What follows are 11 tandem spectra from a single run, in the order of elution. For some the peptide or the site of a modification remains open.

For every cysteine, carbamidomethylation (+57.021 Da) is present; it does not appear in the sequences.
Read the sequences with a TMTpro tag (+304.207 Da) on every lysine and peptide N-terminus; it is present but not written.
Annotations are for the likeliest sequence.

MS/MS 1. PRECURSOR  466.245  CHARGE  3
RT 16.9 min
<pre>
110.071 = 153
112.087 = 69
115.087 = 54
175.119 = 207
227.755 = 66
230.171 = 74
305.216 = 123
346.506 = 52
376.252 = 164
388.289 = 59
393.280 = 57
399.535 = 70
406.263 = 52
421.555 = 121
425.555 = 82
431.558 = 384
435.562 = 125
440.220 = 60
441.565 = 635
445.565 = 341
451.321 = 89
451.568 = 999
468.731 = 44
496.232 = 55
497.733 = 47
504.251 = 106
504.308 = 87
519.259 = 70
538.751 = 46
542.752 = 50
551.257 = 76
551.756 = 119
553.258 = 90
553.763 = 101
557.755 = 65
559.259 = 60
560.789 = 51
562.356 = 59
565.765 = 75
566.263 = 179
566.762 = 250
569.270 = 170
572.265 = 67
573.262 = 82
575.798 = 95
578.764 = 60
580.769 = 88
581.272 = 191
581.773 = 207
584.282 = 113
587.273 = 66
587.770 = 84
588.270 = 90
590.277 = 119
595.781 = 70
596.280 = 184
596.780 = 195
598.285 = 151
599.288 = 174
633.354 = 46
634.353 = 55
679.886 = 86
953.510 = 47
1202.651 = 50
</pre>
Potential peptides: unknown
Precursor neutral mass: 1395.713 Da

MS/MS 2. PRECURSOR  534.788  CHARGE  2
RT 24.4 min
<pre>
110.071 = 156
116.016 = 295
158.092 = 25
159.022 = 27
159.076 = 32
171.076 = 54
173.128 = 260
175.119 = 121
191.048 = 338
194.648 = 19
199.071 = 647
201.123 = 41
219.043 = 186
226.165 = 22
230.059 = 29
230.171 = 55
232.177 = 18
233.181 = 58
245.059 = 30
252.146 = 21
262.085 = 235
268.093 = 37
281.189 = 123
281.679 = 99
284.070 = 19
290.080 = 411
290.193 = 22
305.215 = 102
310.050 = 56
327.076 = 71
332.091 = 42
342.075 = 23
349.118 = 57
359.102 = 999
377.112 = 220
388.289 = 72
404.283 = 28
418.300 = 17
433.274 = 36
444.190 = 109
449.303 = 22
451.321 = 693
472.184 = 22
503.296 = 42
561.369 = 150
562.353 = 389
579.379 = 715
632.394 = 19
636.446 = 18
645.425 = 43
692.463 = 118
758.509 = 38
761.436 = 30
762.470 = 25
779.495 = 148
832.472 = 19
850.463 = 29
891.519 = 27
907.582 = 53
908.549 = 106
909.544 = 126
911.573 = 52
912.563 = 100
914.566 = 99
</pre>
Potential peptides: no peptide assigned
Precursor neutral mass: 1067.561 Da

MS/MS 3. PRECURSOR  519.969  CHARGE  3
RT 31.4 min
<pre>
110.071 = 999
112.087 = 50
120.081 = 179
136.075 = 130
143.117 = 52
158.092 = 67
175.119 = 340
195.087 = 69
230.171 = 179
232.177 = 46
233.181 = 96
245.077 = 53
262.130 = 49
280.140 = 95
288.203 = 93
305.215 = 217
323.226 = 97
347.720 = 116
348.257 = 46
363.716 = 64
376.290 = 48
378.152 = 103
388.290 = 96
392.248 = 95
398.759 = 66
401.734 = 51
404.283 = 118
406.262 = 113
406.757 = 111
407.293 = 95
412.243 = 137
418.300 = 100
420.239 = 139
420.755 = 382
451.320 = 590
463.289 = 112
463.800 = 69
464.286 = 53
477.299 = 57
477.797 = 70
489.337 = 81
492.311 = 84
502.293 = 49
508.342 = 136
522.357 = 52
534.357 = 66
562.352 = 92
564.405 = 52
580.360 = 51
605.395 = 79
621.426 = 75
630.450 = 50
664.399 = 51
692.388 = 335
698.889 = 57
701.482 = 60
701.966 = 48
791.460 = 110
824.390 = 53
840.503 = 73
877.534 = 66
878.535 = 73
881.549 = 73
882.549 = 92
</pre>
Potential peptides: unknown
Precursor neutral mass: 1556.885 Da

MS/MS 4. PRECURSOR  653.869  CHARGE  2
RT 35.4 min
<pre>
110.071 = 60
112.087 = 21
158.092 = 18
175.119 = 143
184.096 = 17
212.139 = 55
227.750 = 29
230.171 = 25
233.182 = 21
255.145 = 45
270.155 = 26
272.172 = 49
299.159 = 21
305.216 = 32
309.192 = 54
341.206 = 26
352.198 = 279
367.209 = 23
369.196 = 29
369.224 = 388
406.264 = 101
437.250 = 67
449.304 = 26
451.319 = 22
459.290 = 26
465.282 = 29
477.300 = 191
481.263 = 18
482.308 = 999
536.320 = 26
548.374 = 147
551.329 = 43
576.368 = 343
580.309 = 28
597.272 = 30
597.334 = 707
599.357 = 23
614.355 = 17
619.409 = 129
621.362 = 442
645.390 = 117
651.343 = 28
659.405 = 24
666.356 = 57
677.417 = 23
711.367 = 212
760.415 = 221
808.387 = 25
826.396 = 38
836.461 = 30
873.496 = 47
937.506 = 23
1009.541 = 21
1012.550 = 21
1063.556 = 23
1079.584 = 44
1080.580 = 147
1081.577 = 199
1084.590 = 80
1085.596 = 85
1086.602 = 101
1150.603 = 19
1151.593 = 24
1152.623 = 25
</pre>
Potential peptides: none found
Precursor neutral mass: 1305.723 Da

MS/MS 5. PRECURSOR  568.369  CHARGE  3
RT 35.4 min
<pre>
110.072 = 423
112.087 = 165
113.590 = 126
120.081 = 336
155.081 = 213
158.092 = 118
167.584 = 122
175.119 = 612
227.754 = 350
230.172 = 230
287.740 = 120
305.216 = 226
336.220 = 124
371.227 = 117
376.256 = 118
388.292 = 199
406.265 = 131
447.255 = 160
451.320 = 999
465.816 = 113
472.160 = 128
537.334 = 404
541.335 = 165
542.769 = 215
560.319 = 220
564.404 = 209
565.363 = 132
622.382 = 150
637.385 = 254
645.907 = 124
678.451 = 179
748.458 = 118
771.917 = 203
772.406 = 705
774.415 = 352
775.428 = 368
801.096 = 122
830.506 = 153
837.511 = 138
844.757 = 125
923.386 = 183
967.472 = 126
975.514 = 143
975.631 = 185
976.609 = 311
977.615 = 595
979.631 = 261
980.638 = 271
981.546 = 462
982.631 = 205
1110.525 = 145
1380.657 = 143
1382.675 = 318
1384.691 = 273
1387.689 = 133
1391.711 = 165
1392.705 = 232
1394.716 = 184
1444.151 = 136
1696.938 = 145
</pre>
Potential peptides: unidentified
Precursor neutral mass: 1702.085 Da

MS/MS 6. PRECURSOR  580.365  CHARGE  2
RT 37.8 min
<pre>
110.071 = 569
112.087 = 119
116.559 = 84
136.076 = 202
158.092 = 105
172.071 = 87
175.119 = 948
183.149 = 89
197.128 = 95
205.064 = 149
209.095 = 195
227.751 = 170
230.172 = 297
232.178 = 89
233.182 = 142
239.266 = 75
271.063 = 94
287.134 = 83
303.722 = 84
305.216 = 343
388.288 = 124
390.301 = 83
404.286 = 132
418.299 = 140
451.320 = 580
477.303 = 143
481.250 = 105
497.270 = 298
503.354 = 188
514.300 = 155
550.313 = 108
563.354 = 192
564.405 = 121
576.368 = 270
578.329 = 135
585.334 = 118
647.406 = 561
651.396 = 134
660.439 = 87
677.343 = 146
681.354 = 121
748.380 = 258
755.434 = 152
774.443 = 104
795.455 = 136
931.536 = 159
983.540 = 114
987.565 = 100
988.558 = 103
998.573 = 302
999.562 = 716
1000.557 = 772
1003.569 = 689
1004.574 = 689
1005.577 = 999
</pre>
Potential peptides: unidentified
Precursor neutral mass: 1158.715 Da

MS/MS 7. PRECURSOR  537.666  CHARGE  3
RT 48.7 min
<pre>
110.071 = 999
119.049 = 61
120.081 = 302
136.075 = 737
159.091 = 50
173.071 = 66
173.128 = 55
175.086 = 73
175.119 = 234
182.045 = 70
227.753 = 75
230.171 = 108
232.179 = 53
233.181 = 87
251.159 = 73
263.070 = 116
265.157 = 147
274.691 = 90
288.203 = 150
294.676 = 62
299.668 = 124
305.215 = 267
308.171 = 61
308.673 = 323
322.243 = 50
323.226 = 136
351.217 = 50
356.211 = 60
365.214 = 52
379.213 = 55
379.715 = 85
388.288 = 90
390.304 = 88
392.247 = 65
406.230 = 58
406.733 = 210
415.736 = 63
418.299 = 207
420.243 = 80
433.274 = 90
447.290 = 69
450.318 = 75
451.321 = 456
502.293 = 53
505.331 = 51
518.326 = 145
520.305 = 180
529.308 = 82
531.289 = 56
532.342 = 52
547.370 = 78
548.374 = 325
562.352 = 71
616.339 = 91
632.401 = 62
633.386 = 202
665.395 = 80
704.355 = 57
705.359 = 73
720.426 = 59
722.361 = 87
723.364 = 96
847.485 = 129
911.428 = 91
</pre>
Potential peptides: no peptide assigned
Precursor neutral mass: 1609.976 Da

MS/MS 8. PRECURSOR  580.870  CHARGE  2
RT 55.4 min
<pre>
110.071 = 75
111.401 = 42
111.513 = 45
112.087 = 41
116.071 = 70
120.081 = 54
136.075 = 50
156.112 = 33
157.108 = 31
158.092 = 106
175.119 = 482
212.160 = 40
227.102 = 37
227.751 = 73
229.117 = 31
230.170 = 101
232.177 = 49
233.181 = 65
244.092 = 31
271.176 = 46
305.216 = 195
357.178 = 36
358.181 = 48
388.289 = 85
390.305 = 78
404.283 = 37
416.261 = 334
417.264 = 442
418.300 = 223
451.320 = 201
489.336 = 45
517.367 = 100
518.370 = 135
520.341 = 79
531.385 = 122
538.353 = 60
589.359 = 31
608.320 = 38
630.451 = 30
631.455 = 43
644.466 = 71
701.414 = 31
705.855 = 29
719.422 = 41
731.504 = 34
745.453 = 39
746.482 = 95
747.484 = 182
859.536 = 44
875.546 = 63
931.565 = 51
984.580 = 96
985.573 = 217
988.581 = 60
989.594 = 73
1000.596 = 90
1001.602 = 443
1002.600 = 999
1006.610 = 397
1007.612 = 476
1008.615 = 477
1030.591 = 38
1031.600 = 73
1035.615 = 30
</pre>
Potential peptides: unassigned
Precursor neutral mass: 1159.725 Da

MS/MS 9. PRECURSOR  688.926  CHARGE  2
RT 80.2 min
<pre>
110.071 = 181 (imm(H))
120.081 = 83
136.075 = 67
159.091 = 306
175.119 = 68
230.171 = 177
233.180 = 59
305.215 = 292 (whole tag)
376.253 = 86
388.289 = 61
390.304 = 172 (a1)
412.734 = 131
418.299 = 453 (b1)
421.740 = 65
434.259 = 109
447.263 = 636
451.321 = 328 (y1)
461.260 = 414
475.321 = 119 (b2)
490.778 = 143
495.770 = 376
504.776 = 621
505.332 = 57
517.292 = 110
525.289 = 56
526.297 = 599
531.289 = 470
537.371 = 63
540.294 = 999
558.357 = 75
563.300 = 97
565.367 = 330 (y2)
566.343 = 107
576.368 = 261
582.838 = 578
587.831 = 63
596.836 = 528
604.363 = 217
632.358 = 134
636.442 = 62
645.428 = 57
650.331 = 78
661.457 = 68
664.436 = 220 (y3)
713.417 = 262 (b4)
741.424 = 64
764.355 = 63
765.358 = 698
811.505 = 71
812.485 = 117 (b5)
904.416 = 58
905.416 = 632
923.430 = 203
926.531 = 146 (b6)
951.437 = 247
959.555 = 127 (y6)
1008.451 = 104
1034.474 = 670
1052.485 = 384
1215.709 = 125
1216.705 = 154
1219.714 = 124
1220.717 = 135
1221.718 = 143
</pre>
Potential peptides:
  IGHTVNK (prob. 55%)
  IGTHVNK (prob. 10%)
Precursor neutral mass: 1375.837 Da

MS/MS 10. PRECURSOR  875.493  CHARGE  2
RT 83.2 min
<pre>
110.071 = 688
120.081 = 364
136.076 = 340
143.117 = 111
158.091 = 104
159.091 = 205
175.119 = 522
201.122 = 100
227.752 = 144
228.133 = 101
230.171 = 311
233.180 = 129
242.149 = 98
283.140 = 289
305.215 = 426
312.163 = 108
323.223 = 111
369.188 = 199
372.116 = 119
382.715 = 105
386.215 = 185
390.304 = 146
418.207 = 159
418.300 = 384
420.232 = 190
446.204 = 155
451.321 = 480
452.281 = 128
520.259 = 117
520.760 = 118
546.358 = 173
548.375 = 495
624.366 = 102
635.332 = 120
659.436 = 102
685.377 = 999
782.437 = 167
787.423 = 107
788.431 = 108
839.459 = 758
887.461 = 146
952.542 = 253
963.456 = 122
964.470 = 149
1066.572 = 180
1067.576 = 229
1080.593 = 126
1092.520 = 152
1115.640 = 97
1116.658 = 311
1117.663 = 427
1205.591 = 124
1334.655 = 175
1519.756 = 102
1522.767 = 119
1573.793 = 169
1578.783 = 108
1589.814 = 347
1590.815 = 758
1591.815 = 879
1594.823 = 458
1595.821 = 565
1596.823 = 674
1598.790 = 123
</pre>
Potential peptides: unknown
Precursor neutral mass: 1748.971 Da

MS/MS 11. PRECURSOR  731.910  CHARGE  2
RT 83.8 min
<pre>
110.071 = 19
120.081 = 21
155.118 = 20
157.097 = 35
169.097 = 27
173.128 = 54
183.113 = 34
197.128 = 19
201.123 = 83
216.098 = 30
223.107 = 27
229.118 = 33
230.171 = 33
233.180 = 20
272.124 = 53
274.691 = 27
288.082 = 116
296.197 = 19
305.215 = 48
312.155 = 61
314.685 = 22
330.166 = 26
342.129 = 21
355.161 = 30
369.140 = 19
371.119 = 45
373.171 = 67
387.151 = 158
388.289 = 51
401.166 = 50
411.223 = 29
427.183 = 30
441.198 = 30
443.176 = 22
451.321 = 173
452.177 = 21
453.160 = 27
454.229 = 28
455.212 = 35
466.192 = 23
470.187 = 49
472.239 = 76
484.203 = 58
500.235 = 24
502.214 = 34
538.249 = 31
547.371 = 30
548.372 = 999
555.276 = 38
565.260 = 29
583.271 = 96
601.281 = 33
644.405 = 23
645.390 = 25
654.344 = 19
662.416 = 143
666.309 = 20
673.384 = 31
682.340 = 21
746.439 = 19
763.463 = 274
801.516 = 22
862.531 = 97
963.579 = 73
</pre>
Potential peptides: not identified
Precursor neutral mass: 1461.805 Da

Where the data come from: Derived from Homo sapiens. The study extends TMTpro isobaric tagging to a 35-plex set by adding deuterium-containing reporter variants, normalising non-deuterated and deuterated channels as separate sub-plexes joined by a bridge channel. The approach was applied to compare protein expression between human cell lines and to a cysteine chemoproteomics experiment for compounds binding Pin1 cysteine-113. The protease used was trypsin. Fragmentation technique: HCD.